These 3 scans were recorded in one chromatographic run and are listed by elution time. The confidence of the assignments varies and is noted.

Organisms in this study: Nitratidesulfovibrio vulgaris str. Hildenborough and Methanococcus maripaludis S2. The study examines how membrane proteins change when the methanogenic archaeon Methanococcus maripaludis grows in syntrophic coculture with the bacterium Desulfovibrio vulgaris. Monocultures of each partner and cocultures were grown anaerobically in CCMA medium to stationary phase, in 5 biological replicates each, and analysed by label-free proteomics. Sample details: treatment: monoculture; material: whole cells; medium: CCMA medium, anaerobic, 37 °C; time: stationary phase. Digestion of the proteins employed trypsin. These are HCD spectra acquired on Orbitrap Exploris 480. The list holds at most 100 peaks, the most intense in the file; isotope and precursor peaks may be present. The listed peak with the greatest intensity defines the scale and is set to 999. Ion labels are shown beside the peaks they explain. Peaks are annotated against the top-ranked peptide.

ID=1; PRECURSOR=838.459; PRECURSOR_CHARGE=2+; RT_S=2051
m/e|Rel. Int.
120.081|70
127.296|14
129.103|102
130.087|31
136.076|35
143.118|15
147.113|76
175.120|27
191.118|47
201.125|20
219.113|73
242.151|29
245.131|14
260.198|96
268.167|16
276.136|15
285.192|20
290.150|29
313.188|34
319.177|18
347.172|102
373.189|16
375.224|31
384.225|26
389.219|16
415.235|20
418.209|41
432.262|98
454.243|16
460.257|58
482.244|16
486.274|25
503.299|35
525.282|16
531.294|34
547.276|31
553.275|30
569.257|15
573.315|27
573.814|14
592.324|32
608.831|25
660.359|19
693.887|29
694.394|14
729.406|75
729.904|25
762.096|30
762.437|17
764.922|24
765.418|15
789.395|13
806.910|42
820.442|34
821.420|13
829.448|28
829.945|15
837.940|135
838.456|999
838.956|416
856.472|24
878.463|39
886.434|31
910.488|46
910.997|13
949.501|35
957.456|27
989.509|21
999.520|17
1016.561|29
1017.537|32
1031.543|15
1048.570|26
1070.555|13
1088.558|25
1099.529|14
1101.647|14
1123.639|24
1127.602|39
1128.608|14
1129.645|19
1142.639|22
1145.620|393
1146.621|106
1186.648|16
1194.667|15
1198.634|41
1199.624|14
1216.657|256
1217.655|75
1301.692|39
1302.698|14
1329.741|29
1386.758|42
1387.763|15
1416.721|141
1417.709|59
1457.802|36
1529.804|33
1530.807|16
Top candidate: none found

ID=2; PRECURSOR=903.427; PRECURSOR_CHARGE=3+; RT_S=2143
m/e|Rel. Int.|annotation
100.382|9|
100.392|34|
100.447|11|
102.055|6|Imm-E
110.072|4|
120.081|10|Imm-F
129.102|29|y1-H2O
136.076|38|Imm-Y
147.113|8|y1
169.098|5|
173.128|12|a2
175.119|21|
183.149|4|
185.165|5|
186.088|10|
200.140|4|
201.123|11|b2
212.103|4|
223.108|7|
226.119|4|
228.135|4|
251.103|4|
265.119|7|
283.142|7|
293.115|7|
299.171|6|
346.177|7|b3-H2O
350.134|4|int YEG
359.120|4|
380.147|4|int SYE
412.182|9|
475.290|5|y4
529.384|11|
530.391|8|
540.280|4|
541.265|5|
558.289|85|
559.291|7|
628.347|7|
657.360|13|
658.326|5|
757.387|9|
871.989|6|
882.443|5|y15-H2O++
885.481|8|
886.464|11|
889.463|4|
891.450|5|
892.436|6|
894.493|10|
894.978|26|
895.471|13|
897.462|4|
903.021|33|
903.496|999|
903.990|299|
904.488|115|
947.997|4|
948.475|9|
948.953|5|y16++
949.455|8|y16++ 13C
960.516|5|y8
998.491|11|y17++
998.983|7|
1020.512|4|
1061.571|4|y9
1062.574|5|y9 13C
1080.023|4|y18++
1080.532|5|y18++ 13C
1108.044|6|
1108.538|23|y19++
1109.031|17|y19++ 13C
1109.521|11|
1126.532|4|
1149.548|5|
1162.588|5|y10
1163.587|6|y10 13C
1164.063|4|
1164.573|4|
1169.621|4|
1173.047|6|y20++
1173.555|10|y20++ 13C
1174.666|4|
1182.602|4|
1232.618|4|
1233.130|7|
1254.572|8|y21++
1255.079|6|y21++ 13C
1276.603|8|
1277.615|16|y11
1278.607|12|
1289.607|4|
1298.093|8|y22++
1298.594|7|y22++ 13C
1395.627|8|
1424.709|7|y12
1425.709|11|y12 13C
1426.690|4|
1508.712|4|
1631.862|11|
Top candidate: ISYEGYVDEN(deam)LFDTTNEELAKEK 95%

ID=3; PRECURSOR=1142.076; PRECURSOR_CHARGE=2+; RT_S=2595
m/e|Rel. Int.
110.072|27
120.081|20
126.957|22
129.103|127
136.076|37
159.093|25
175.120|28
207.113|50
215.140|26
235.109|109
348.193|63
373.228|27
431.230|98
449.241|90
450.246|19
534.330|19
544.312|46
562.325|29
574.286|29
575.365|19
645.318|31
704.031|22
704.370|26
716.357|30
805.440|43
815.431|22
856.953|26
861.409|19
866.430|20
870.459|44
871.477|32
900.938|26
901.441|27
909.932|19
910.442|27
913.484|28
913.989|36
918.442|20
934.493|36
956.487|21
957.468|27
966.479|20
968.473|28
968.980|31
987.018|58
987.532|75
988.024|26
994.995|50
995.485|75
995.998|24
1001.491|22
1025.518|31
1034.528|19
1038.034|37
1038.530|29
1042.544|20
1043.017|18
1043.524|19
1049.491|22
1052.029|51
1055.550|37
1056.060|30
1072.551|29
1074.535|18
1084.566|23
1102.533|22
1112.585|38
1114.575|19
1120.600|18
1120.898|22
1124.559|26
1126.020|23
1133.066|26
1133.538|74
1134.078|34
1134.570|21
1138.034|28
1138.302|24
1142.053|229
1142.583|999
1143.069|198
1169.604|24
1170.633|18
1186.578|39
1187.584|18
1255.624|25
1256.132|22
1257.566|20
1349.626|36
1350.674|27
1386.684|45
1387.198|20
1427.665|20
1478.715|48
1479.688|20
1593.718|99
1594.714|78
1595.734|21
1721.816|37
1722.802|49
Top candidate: not identified